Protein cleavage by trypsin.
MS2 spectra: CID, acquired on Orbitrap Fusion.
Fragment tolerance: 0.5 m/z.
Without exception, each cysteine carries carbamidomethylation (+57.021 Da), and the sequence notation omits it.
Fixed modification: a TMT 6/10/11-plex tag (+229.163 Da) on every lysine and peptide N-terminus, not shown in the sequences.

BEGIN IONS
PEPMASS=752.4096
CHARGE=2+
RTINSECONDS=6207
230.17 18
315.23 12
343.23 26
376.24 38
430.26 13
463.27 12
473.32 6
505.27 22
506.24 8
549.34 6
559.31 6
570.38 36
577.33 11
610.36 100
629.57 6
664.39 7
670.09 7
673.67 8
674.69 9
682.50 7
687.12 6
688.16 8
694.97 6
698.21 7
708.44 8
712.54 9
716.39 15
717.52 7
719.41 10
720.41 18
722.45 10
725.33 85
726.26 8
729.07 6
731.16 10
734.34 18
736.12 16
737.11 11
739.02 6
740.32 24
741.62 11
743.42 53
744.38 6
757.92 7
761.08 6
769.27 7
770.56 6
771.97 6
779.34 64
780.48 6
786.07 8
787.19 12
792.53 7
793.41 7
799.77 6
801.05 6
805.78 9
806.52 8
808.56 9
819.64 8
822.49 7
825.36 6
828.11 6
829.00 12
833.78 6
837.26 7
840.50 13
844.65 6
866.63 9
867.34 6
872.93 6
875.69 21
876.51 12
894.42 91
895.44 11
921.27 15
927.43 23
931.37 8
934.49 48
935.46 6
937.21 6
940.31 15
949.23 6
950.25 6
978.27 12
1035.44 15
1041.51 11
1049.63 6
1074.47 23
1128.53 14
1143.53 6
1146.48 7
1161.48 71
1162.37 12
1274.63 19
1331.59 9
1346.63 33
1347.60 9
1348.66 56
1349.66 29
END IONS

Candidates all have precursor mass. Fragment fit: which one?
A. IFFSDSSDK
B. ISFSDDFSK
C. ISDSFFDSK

Option B: ISFSDDFSK.

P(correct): 99%
Assignments:
315.23,a1+
343.23,b1+
376.24,y1+
430.26,b2+
463.27,y2+
549.34,a3+
559.31,b3-H2O+
577.33,b3+
610.36,y3+
664.39,b4+
708.44,y4-NH3+
725.33,y4+
726.26,y4+ 13C
743.42,prec-H2O++
779.34,b5+
780.48,b5+ 13C
822.49,y5-H2O+
840.50,y5+
894.42,b6+
895.44,b6+ 13C
927.43,y6+
1041.51,b7+
1074.47,y7+
1128.53,b8+
1143.53,y8-H2O+
1161.48,y8+
1162.37,y8+ 13C